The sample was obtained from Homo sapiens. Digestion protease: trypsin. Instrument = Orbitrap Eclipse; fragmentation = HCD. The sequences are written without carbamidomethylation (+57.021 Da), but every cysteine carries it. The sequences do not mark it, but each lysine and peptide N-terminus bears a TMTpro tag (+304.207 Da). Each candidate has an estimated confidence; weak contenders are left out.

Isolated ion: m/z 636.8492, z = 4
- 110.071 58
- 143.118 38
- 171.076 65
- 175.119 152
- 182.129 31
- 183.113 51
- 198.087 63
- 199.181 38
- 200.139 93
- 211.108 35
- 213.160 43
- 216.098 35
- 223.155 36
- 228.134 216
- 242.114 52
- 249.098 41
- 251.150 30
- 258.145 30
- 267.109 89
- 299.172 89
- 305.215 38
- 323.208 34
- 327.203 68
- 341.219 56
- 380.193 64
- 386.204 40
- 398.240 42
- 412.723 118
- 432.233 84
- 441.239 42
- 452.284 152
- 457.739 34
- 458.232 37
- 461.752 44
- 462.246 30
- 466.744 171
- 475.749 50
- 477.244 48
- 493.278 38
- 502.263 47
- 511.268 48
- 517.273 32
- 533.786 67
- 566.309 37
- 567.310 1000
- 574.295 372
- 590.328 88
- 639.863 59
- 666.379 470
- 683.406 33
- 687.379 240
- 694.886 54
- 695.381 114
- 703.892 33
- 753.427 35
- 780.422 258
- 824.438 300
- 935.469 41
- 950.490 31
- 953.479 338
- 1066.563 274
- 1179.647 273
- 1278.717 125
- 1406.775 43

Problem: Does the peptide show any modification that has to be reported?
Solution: The answer is no.

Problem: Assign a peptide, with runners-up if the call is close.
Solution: FDVNTSAVQVLIEHIGNLDR
Confidence in the match: near certain

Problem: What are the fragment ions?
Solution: {"175.119": "y1", "517.273": "y4", "574.295": "y5", "687.379": "y6", "824.438": "y7", "412.723": "y7++", "953.479": "y8", "477.244": "y8++", "1066.563": "y9", "533.786": "y9++", "1179.647": "y10", "590.328": "y10++", "1278.717": "y11", "639.863": "y11++", "1406.775": "y12", "703.892": "y12++", "753.427": "y13++", "452.284": "b1", "567.310": "b2", "666.379": "b3", "780.422": "b4", "386.204": "y3-NH3", "935.469": "y8-H2O", "694.886": "y12-H2O++", "695.381": "y12-NH3++", "950.490": "b6-H2O", "198.087": "internal NT-H2O", "200.139": "internal VQ-CO", "213.160": "internal VL", "216.098": "internal NT", "223.155": "internal HI-CO", "228.134": "internal VQ", "249.098": "internal EH-H2O", "251.150": "internal HI", "258.145": "internal SAV", "267.109": "internal EH", "299.172": "internal AVQ", "327.203": "internal VQV", "341.219": "internal QVL", "380.193": "internal IEH", "398.240": "internal AVQV", "493.278": "internal LIEH", "110.071": "imm(H)", "305.215": "cleaved tag"}

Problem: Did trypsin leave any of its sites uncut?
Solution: Missed cleavages: none.

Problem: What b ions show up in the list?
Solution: b1, b2, b3 and b4.

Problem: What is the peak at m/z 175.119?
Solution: That peak, m/z 175.119, is y1: the last residue (R), charge 1+.